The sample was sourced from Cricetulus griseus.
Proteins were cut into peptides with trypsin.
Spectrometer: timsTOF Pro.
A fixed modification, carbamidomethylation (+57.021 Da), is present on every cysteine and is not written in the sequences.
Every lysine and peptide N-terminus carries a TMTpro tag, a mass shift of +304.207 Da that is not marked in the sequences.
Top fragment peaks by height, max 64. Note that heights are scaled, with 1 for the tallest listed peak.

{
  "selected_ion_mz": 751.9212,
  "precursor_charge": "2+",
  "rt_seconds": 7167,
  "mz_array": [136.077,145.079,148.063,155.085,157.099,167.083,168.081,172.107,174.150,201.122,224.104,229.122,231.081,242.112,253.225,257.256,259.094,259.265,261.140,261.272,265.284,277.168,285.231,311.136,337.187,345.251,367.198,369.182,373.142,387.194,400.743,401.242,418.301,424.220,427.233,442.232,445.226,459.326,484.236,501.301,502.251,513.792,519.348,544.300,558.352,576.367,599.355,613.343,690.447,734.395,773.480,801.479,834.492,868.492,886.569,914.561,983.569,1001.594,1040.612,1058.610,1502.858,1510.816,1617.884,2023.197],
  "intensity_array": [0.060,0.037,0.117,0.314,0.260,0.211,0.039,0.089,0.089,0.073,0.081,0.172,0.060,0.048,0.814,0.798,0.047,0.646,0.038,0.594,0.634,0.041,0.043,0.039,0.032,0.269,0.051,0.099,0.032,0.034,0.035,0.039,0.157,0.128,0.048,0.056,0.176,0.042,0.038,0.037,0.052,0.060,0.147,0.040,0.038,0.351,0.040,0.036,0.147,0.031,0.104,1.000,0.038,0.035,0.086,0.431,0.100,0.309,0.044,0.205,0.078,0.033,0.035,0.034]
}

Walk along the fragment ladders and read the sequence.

Precursor neutral mass is 1501.828 Da (m/z 751.9212, charge state 2+).

We read the y series from the C-terminus, starting from water plus a proton (19.018):
y1 148.063: +129.045 = E
y2 261.140: +113.077 = L/I
y4 445.226: +184.086 = a gap that could be P + S
y5 502.251: +57.025 = G
Going from the last y ion to the whole peptide (MH+): 1000.58 = a gap that this step does not resolve

Beginning at a proton (1.007), read the b ions from the N-terminus:
b1 418.301: +417.294 = L/I with the terminal +304.21
b2 519.348: +101.047 = T
b3 576.367: +57.019 = G
b5 801.479: +225.112 = a gap that could be P + Q
b6 914.561: +113.082 = L/I
b7 1001.594: +87.033 = S
b8 1058.610: +57.016 = G

From these steps alone: LTG[225.112]LSG[184.086]LE. Leu and Ile weigh the same, so both are written L.

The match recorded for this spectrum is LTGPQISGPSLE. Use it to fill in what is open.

225.112 Da is PQ, whose residues add up to 225.111.
184.086 Da is PS, whose residues add up to 184.085.
The whole peptide comes to 1501.831 Da, against 1501.828 measured.

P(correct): 99%
Peaks accounted for: 148.063 y(1)+, 261.140 y(2)+, 445.226 y(4)+, 502.251 y(5)+, 418.301 b(1)+, 519.348 b(2)+, 576.367 b(3)+, 801.479 b(5)+, 914.561 b(6)+, 1001.594 b(7)+, 1058.610 b(8)+, 484.236 y(5)-H2O+, 558.352 b(3)-H2O+, 983.569 b(7)-H2O+, 1040.612 b(8)-H2O+, 773.480 a(5)+, 886.569 a(6)+, 224.104 int. SGP-H2O, 242.112 int. SGP